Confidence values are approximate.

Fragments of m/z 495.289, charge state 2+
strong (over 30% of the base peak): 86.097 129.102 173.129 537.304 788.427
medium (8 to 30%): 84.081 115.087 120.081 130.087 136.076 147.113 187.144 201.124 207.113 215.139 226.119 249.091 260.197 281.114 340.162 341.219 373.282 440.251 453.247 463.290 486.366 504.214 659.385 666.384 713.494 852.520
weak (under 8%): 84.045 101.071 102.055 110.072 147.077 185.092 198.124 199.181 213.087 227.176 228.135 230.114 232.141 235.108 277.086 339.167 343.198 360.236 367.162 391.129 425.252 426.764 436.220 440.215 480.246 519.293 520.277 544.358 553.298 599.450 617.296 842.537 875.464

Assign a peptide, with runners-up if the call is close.
M[Oxidation]ENILIIK
Confidence: 0.99

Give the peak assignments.
84.045	E-H2O immonium
84.081	K-NH3 immonium
86.097	L/I immonium
102.055	E immonium
129.102	y1-H2O
130.087	y1-NH3
147.113	y1
213.087	b2-CH4SO
249.091	a2
260.197	y2
277.086	b2
341.219	internal NIL
373.282	y3
391.129	b3
440.215	b4-CH4SO
463.290	prec-CH4SO²⁺
486.366	y4
504.214	b4
553.298	b5-CH4SO
599.450	y5
617.296	b5
666.384	b6-CH4SO
713.494	y6
842.537	y7